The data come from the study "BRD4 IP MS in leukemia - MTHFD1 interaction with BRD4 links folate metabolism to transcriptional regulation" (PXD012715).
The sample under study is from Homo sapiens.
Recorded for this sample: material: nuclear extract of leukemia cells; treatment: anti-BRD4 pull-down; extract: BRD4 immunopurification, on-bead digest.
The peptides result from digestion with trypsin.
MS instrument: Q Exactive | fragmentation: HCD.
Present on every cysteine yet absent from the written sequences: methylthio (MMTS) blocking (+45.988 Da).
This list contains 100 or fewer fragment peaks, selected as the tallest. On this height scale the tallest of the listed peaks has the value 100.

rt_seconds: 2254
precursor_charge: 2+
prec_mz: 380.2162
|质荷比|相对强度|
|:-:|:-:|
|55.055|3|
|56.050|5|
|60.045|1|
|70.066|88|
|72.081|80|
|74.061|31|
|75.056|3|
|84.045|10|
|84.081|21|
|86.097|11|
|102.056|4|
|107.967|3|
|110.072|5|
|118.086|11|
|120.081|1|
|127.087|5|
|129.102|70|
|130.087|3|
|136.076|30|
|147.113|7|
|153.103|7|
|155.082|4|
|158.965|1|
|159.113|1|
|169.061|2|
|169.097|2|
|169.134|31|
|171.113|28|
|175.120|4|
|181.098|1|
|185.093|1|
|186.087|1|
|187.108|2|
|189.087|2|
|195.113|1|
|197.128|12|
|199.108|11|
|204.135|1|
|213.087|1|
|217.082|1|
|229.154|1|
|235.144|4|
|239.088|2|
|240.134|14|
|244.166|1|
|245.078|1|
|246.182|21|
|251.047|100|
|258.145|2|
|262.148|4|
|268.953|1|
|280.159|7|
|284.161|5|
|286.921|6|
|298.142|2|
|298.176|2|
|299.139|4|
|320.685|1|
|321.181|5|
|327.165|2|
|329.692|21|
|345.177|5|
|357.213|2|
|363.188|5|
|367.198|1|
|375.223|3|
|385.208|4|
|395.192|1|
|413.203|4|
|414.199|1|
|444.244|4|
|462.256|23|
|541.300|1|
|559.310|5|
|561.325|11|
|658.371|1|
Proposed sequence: TPVSEKV - 99%
Modified residues: none | Molecular formula: C33H58N8O12 | Calculated monoisotopic mass: 758.4174 Da | Mass error: +0.6 ppm | Explained intensity: 60% | Bond coverage: 6 of 6 | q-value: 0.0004 | Source protein: Albumin (ALB, P02769) | Location: 490-496 | Organism: Bos taurus | Neutral mass: 758.418 Da | Cleavage: one end was not made by the enzyme | Residues whose order the peaks leave open: none
Fragment annotation: imm S at 60.05; imm P at 70.07; imm V at 72.08; a1 at 74.06; imm E-H2O at 84.05; imm K-NH3 at 84.08; imm E at 102.06; y1 at 118.09; internal VS-CO at 159.11; internal VS-H2O at 169.10; internal PV-CO at 169.13; a2 at 171.11; b2-H2O at 181.10; internal VS at 187.11; internal SE-CO at 189.09; internal PV at 197.13; b2 at 199.11; internal SE at 217.08; y2-NH3 at 229.15; internal EK-H2O at 240.13; y2 at 246.18; internal EK at 258.15; internal PVS at 284.16; b3 at 298.18; y6-H2O^2+ at 320.69; y6-NH3^2+ at 321.18; internal SEK-H2O at 327.17; y6^2+ at 329.69; internal SEK at 345.18; y3-H2O at 357.21; b4-H2O at 367.20; y3 at 375.22; b4 at 385.21; internal PVSE at 413.20; y4-H2O at 444.24; y4 at 462.26; internal PVSEK at 541.30; y5 at 561.33; y6 at 658.37